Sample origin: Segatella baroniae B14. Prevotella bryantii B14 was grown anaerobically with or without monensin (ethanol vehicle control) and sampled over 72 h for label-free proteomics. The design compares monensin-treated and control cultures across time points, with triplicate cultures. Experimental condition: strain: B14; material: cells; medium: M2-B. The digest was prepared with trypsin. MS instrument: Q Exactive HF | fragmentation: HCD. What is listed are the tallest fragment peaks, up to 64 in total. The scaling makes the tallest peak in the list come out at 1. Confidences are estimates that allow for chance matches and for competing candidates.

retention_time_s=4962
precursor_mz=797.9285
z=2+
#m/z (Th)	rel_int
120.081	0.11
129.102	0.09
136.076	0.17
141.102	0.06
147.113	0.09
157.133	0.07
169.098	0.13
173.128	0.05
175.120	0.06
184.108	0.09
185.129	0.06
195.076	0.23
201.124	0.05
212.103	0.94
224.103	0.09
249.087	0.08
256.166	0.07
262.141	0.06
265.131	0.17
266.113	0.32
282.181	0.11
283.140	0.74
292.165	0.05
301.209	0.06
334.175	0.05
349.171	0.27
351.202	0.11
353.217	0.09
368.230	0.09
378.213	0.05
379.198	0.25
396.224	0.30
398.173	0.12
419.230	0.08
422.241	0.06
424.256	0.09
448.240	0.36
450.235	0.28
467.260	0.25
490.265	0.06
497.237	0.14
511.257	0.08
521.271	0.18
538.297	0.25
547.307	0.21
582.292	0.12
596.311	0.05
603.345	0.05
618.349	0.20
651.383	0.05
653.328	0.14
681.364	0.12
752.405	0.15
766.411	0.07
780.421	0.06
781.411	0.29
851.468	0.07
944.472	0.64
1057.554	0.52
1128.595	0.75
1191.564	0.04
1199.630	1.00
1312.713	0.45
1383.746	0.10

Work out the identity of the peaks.
y1 147.113 | y2 262.141 | y3 349.171 | y4 448.240 | y5 547.307 | y6 618.349 | y7 781.411 | y8 944.472 | y9 1057.554 | y10 1128.595 | y11 1199.630 | y12 1312.713 | y13 1383.746 | b2 212.103 | b3 283.140 | b4 396.224 | b5 467.260 | b6 538.297 | b7 651.383 | y1-H2O 129.102 | b2-NH3 195.076 | b3-H2O 265.131 | b3-NH3 266.113 | b4-H2O 378.213 | b4-NH3 379.198 | b5-NH3 450.235 | b6-NH3 521.271 | a2 184.108 | a4 368.230 | internal PA-CO 141.102 | internal AL-CO 157.133 | internal PA 169.098 | internal AL 185.129 | internal ALA 256.166 | internal PAL 282.181 | internal YAV 334.175 | internal PALA 353.217 | internal YYA 398.173 | internal AAIY 419.230 | internal PALAA 424.256 | internal YYAV 497.237 | internal AIYY 511.257 | Imm-Y 136.076

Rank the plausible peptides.
1. NPALAAIYYAVVSDK (0.99)

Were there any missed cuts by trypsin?
None.

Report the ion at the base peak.
Assignment for m/z 1199.630: y11, i.e. the last 11 residues (AAIYYAVVSDK), charge 1+.